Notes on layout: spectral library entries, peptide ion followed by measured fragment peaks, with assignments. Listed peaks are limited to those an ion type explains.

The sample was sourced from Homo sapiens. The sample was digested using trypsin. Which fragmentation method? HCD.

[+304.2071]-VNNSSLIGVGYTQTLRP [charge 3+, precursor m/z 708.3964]
112.087,14% [imm. R-NH3]
116.071,28% [y1]
136.075,55% [imm. Y]
171.112,11% [internal IG]
272.171,19% [y2]
305.215,32% [intact tag]
404.283,51% [b1]
518.327,48% [b2]
614.361,16% [y5]
632.369,33% [b3]
715.408,29% [y6]
719.401,19% [b4]
778.438,12% [a5]
788.422,100% [b5-H2O]
806.433,98% [b5]
878.472,25% [y7]
879.471,28% [y7 isotope]
891.520,16% [a6]
901.510,19% [b6-H2O]
919.516,77% [b6]
935.492,92% [y8]
1034.559,16% [y9]
1035.566,21% [y9 isotope]
1089.615,18% [b8]
1091.582,70% [y10]
1204.665,16% [y11]
Certainty: 99%